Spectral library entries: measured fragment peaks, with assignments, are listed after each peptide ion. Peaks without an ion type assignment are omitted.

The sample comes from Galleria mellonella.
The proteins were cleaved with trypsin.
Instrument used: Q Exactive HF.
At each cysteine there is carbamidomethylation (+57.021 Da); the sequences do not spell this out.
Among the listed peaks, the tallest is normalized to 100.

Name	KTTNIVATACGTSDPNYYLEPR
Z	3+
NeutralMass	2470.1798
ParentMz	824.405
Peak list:
212.10;14 internal-PN
255.14;8 y2-NH3
272.17;60 y2
319.11;5 internal-CGT
375.17;10 internal-PNY
401.22;14 y3
441.76;5 b9-H2O++
514.30;19 y4
526.27;12 y8++
530.33;6 a5
541.30;5 b5-NH3
558.33;13 b5
657.39;17 b6
677.36;31 y5
728.43;17 b7
780.35;4 internal-PNYYLE
811.47;8 b8-H2O
829.48;10 b8
840.43;18 y6
882.51;4 b9-H2O
883.50;4 b9-NH3
900.52;16 b9
954.47;13 y7
1034.50;5 y8-NH3
1051.52;100 y8
1060.54;6 b10
1117.57;4 b11
1166.55;14 y9
1253.58;15 y10
1354.62;4 y11
1411.66;8 y12
1420.69;11 b14
//
Confidence: almost certain, 99%

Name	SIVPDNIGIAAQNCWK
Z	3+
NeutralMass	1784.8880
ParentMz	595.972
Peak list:
201.12;100 b2
282.18;15 b3-H2O
327.13;77 internal-PDN
333.19;17 y2
440.21;18 internal-PDNI
493.22;24 y3
497.24;18 internal-PDNIG
607.26;44 y4
806.37;45 y6
877.40;76 y7
1047.50;46 y9
//
Confidence: almost certain, 99%

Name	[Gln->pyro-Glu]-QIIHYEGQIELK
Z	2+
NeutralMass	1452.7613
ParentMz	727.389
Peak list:
215.14;8 internal-IE-CO
223.16;11 internal-IH-CO
242.19;11 y2-H2O
243.13;12 internal-IE
251.15;8 internal-IH
260.20;62 y2
273.14;14 internal-HY-CO
301.13;17 internal-HY
315.13;7 internal-EGQ
371.23;36 y3-H2O
389.24;23 y3
428.21;8 internal-EGQI
447.27;50 a4
475.27;96 b4
478.19;10 internal-YEGQ
502.33;7 y4
558.79;54 y9++
610.34;20 a5
638.33;42 b5
687.40;25 y6
739.38;7 a6
767.37;56 b6
816.45;41 y7
824.39;26 b7
924.45;12 a8
952.45;100 b8
979.51;72 y8
1037.54;10 a9
1065.54;38 b9
1116.57;22 y9
1194.58;60 b10
//
Confidence: almost certain, 99%

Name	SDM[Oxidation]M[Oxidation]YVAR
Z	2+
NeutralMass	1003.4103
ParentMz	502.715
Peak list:
203.07;21 b2
246.16;61 y2
345.23;66 y3
350.10;28 b3
508.29;100 y4
591.33;67 y5-CH4SO
655.33;36 y5
738.36;26 y6-CH4SO
//
Confidence: almost certain, 99%